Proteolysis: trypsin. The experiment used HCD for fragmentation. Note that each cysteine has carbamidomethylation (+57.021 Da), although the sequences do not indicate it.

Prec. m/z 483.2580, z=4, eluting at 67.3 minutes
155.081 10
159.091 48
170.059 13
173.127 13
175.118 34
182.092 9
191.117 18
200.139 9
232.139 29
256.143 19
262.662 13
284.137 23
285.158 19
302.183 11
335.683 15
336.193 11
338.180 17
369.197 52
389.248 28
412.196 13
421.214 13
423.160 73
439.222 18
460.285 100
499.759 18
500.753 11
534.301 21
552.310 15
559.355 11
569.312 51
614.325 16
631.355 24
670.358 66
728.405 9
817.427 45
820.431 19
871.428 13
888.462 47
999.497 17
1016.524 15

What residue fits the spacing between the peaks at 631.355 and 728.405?
Gap 97.050: proline (P), residue mass 97.053.

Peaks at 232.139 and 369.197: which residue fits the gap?
The two peaks differ by 137.058; this matches histidine (H), residue mass 137.059.

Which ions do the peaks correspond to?
175.118 (y1) | 232.139 (y2) | 369.197 (y3) | 569.312 (y5) | 285.158 (y5++) | 670.358 (y6) | 335.683 (y6++) | 817.427 (y7) | 888.462 (y8) | 1016.524 (y9) | 200.139 (b2) | 631.355 (b6) | 728.405 (b7) | 871.428 (y8-NH3) | 999.497 (y9-NH3) | 499.759 (y9-H2O++) | 614.325 (b6-NH3) | 256.143 (PW-CO internal) | 284.137 (PW internal) | 338.180 (SIH internal) | 412.196 (PWQ internal) | 159.091 (imm(W))

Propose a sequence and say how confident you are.
1. AKLGNFPWQAFTSIHGR 99%

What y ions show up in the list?
y1, y2, y3, y5, y6, y7, y8 and y9.

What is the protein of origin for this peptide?
Complement C1r subcomponent-like protein (C1RL, Q9NZP8), residues 251 to 267.

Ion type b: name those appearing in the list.
b2, b6 and b7.

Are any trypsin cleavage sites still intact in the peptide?
1 altogether: after K2.